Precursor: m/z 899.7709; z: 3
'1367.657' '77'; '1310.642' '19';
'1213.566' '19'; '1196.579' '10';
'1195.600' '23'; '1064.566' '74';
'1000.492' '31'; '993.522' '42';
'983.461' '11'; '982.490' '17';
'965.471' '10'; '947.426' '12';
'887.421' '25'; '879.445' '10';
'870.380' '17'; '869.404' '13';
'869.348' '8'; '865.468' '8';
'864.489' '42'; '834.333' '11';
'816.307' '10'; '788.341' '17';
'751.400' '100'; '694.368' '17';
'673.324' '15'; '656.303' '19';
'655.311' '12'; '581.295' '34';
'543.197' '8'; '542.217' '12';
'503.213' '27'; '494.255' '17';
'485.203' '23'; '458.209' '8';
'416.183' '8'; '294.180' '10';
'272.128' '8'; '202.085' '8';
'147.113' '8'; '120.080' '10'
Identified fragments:
147.113 → y1 +K
294.180 → y2 +F
494.255 → y4 +EA
581.295 → y5 +S
694.368 → y6 +I
751.400 → y7 +G
864.489 → y8 +L
993.522 → y9 +E
1064.566 → y10 +A
1195.600 → y11 +M
1310.642 → y12 +D
1367.657 → y13 +G
503.213 → b5
673.324 → b7 +GI
788.341 → b8 +D
887.421 → b9 +V
1000.492 → b10 +I
485.203 → b5-H2O
542.217 → b6-H2O
543.197 → b6-NH3
655.311 → b7-H2O
869.404 → b9-H2O
870.380 → b9-NH3
982.490 → b10-H2O
983.461 → b10-NH3
1213.566 → b13-H2O
202.085 → int. SN
120.080 → immonium F
Peptide candidates:
1. ETSNAGIDVISGSVGDMAELGISEAFK 99%
Mods: none | Molecular formula: C114H185N29O44S | Calculated mass: 2696.2851 Da | Matched intensity: 85% | Bonds covered: 17 of 26 | Precursor neutral mass: 2696.291 Da

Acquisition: organism=Actinidia chinensis. The sample: material: extracellular vesicles from pollen; treatment: germinated pollen; medium: germination medium (10% sucrose, boric acid, calcium nitrate). Protease: trypsin. Note that the instrument was TripleTOF 6600.